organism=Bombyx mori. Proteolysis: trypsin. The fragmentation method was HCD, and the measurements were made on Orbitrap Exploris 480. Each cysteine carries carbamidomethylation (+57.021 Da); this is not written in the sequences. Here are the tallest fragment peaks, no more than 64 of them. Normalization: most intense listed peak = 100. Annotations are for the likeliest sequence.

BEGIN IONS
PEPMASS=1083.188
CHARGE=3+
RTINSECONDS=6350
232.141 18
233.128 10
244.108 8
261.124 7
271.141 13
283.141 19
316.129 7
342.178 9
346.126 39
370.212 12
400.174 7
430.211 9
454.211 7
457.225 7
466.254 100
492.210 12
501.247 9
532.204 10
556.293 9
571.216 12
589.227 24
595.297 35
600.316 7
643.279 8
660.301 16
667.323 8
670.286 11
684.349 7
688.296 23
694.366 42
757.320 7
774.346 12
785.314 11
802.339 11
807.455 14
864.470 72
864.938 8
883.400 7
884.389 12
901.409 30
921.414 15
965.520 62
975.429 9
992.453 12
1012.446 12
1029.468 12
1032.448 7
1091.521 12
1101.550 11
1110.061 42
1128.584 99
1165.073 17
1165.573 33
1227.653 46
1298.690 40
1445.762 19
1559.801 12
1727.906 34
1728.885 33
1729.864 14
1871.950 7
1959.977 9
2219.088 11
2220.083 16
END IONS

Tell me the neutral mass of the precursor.
Computed: 3246.542 Da. Method: (m/z − 1.00728) × 3.

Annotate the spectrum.
232.141: y2 +GR | 466.254: y4 +PH | 595.297: y5 +E | 694.366: y6 +V | 807.455: y7 +I | 864.470: y8 +G | 965.520: y9 +T | 1128.584: y10 +Y | 1227.653: y11 +V | 1298.690: y12 +A | 1445.762: y13 +F | 1559.801: y14 +N | 1727.906: y16 +PA | 1871.950: y18 +GS | 2219.088: y21 +PYS | 1110.061: y21^2 | 346.126: b3 +SEE | 532.204: b4 +W | 589.227: b5 +G | 688.296: b6 +V | 802.339: b7 +N | 901.409: b8 +V | 1029.468: b9 +Q | 1165.073: y22-18^2 | 1165.573: y22-17^2 | 571.216: b5-18 | 670.286: b6-18 | 785.314: b7-17 | 883.400: b8-18 | 884.389: b8-17 | 1012.446: b9-17 | 660.301: a6 | 774.346: a7 | 233.128: int. PY-28 | 244.108: int. WG | 261.124: int. PY | 271.141: int. GVN | 283.141: int. PAN | 316.129: int. EW | 342.178: int. NVQ | 370.212: int. GVNV | 430.211: int. PANF | 457.225: int. WGVN | 492.210: int. PYSGS | 501.247: int. PANFA | 600.316: int. PANFAV | 2220.083: y21 iso1

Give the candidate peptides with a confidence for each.
SEEWGVNVQPYSGSPANFAVYTGIVEPHGR - almost certain

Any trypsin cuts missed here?
Count: 0.

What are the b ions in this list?
b3, b4, b5, b6, b7, b8 and b9.

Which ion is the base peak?
The ion at m/z 466.254 is y4, corresponding to the last 4 residues (PHGR), charge 1+.